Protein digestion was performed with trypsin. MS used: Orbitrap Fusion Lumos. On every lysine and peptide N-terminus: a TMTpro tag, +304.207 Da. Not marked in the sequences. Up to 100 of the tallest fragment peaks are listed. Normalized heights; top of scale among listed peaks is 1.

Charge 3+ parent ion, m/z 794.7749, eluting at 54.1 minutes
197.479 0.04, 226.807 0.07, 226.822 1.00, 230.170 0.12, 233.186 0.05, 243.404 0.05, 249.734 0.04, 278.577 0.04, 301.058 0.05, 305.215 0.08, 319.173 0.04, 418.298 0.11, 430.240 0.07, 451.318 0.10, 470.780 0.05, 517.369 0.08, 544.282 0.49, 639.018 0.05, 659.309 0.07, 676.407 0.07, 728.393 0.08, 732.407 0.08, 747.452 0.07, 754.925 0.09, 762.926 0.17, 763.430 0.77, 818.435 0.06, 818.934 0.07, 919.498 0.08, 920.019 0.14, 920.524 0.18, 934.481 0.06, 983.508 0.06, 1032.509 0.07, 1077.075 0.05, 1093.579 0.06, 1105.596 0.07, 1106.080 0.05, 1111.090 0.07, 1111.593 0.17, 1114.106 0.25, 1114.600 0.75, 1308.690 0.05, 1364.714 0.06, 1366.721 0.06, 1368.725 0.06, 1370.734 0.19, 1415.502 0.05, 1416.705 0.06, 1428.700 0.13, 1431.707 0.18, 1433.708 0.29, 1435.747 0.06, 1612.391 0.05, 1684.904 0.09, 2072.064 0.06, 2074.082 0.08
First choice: IVTEGDKSSVVN[Deamidated]NPTGR
Match probability: 99%
Other possibilities: none
Modifications: deamidation on N12 | Formula: C89[13C]14H174N24[15N]4O35 | Calculated monoisotopic mass: 2381.3047 Da | Measured neutral mass: 2381.303 Da | Order not fixed by the main ion series: T3-E4, G5-D6, P14-R17
Assigned peaks: tag ion 305.215; b1 418.298; y4 430.240; b2 517.369; y5 544.282; y6 659.309; b7^2+ 676.407; y11^2+ 732.407; b4 747.452; b9-NH3^2+ 754.925; b9^2+ 763.430; y13^2+ 818.435; y13^2+ iso1 818.934; b6 919.498; b12^2+ 920.019; b12^2+ iso1 920.524